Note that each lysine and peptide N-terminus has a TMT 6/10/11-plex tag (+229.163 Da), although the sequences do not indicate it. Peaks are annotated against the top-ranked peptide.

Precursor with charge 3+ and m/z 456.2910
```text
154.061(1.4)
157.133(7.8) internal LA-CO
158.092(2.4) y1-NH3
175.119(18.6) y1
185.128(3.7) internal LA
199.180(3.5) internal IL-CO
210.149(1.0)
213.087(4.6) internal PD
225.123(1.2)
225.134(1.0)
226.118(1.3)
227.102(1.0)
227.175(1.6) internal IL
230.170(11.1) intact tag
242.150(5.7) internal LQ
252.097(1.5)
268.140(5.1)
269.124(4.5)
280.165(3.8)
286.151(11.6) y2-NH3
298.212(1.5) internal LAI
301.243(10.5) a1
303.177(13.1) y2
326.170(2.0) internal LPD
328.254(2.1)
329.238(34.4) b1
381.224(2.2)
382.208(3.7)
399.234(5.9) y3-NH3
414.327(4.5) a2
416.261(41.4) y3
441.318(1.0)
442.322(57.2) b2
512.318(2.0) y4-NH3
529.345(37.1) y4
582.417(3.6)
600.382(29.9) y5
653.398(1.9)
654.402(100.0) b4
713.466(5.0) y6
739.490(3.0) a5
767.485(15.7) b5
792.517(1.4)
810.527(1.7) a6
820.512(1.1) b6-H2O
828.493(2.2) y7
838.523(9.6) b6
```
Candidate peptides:
#1 VLPDLAILQR | high
Modified residues: only the fixed ones | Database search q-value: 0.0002 | Neutral mass: 1365.851 Da

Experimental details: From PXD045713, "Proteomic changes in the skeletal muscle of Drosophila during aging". The material is from Drosophila melanogaster. Experimental condition: run type: fraction series; strain: w1118; material: thorax (skeletal muscle), male; mixed conditions: age 1 week and 8 weeks; fraction: 8. The peptides result from digestion with trypsin. Spectra were recorded on Orbitrap Fusion using HCD fragmentation.